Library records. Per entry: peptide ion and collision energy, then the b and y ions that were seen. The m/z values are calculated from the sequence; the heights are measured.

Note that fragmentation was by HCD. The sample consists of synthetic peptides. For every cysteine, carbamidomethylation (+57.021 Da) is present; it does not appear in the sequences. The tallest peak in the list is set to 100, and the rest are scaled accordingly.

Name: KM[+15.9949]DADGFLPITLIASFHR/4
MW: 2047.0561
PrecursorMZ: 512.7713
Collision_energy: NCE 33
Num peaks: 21
156.593 3 y(2)^2
175.119 19 y(1)
309.161 5 y(5)^2
312.178 6 y(2)
385.561 21 y(10)^3
391.163 4 b(7)^2
391.165 4 b(3)
459.246 14 y(3)
462.202 4 b(4)
472.769 13 y(8)^2
546.278 32 y(4)
577.229 7 b(5)
577.838 25 y(10)^2
617.315 77 y(5)
634.250 42 b(6)
730.399 71 y(6)
781.319 74 b(7)
843.484 36 y(7)
894.403 10 b(8)
944.531 100 y(8)
1057.615 11 y(9)

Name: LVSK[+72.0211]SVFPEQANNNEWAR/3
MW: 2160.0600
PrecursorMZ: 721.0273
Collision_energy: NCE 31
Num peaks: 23
175.119 100 y(1)
213.160 14 b(2)
246.156 33 y(2)
294.174 17 b(5)^2
300.192 5 b(3)
465.768 7 b(8)^2
500.308 8 b(4)
551.755 2 y(9)^2
561.278 8 y(4)
587.340 3 b(5)
616.276 1 y(10)^2
664.803 15 y(11)^2
675.321 18 y(5)
686.408 19 b(6)
738.337 7 y(12)^2
789.364 32 y(6)
833.477 15 b(7)
903.407 25 y(7)
931.445 7 y(15)^2
974.444 52 y(8)
1024.495 2 y(17)^2
1059.572 5 b(9)
1328.598 5 y(11)

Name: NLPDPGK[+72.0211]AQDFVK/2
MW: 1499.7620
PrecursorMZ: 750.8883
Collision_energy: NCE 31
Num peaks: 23
147.113 29 y(1)
228.134 27 b(2)
246.181 9 y(2)
325.187 7 b(3)
393.250 3 y(3)
440.214 4 b(4)
454.248 4 y(7)^2
482.759 1 y(8)^2
508.277 4 y(4)
531.285 100 y(9)^2
588.798 5 y(10)^2
594.288 3 b(6)
637.325 59 y(11)^2
693.867 4 y(12)^2
865.441 5 b(8)
907.488 7 y(7)
964.510 8 y(8)
993.500 1 b(9)
1061.563 59 y(9)
1108.527 1 b(10)
1176.589 3 y(10)
1255.595 1 b(11)
1273.642 17 y(11)

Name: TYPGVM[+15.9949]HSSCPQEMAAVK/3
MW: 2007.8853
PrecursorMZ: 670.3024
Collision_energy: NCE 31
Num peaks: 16
147.113 90 y(1)
246.181 13 y(2)
265.118 36 b(2)
317.218 8 y(3)
388.255 8 y(4)
437.229 26 y(8)^2
519.296 5 y(5)
665.296 17 b(6)
672.805 2 y(12)^2
776.397 11 y(7)
802.355 1 b(7)
846.844 1 b(15)^2
873.450 100 y(8)
931.897 1 b(17)^2
1033.480 4 y(9)
1692.682 2 b(15)

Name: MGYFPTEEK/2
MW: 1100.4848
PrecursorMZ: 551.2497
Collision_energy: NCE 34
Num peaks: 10
147.113 45 y(1)
189.069 21 b(2)
276.155 15 y(2)
352.133 27 b(3)
405.198 6 y(3)
506.246 9 y(4)
603.298 100 y(5)
750.367 45 y(6)
913.430 12 y(7)
970.452 43 y(8)

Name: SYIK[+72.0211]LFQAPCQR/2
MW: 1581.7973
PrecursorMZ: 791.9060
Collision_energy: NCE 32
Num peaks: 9
175.119 100 y(1)
251.103 83 b(2)
303.178 13 y(2)
364.187 29 b(3)
512.279 3 b(8)^2
564.303 54 b(4)
677.387 9 b(5)
824.455 2 b(6)
906.425 7 y(7)

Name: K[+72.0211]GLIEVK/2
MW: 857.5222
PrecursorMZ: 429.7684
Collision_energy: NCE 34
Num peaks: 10
147.113 100 y(1)
246.181 60 y(2)
258.145 41 b(2)
371.229 73 b(3)
375.224 21 y(3)
484.313 16 b(4)
488.308 21 y(4)
601.392 19 y(5)
613.356 5 b(5)
658.413 64 y(6)

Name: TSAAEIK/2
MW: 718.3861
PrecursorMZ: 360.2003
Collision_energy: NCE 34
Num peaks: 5
147.113 100 y(1)
189.087 15 b(2)
260.197 29 y(2)
389.239 9 y(3)
460.277 18 y(4)

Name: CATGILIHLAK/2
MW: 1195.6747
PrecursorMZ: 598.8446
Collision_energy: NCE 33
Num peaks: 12
147.113 82 y(1)
218.150 22 y(2)
232.075 100 b(2)
331.234 37 y(3)
333.123 56 b(3)
390.144 20 b(4)
468.293 60 y(4)
503.228 14 b(5)
581.377 20 y(5)
694.461 48 y(6)
807.545 17 y(7)
965.614 37 y(9)

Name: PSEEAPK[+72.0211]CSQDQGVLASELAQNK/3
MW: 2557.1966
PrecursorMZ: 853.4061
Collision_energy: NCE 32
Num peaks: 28
147.113 11 y(1)
185.092 12 b(2)
261.156 25 y(2)
314.135 21 b(3)
389.214 8 y(3)
395.209 1 y(7)^2
406.195 9 b(7)^2
443.177 24 b(4)
460.251 40 y(4)
487.269 2 y(9)^2
514.214 100 b(5)
536.803 2 y(10)^2
573.336 26 y(5)
611.267 7 b(6)
686.857 8 y(13)^2
702.378 13 y(6)
789.410 48 y(7)
811.383 26 b(7)
849.886 5 b(15)^2
860.447 47 y(8)
973.531 53 y(9)
1049.984 1 b(19)^2
1072.600 2 y(10)
1129.621 16 y(11)
1186.505 1 b(10)
1372.707 9 y(13)
1429.590 1 b(12)
1500.765 3 y(14)

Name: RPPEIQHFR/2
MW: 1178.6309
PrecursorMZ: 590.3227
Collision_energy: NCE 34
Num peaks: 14
175.119 69 y(1)
254.161 11 b(2)
429.733 13 b(7)^2
463.746 25 y(7)^2
480.257 12 b(4)
503.267 12 b(8)^2
512.272 47 y(8)^2
700.389 25 y(5)
721.399 29 b(6)
829.432 11 y(6)
858.458 17 b(7)
926.484 38 y(7)
1005.526 23 b(8)
1023.537 100 y(8)

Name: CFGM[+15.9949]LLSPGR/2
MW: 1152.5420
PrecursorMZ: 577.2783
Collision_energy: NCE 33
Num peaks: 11
175.119 25 y(1)
232.140 4 y(2)
329.193 59 y(3)
365.128 23 b(3)
416.225 100 y(4)
497.263 5 y(9)^2
529.309 74 y(5)
642.393 64 y(6)
789.429 12 y(7)
846.450 72 y(8)
993.519 5 y(9)